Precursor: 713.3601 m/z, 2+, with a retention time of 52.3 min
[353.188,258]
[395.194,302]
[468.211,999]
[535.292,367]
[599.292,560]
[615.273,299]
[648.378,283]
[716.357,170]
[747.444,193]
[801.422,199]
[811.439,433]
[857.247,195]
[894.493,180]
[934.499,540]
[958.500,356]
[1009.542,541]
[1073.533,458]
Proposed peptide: [+27.9949]-NPIDFVLGFM[+15.9949]TK - tentative
Annotated peaks:
[353.188,258] (b3)
[395.194,302] (y3)
[468.211,999] (b4)
[535.292,367] (y5-CH4SO)
[599.292,560] (y5)
[615.273,299] (b5)
[648.378,283] (n/a)
[716.357,170] (n/a)
[747.444,193] (y7-CH4SO)
[801.422,199] (n/a)
[811.439,433] (y7)
[857.247,195] (n/a)
[894.493,180] (n/a)
[934.499,540] (n/a)
[958.500,356] (y8)
[1009.542,541] (y9-CH4SO)
[1073.533,458] (y9)

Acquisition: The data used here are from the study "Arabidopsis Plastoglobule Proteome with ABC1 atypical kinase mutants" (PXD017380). The material is from Arabidopsis thaliana. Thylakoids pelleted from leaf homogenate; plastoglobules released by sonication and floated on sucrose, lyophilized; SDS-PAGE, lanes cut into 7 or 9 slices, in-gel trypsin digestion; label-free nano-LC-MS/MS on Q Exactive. Experimental condition: strain: Col-0; time: 2.5 weeks growth; medium: soil, 16 hour photoperiod. Digestion of the proteins employed trypsin. Data acquired on Q Exactive.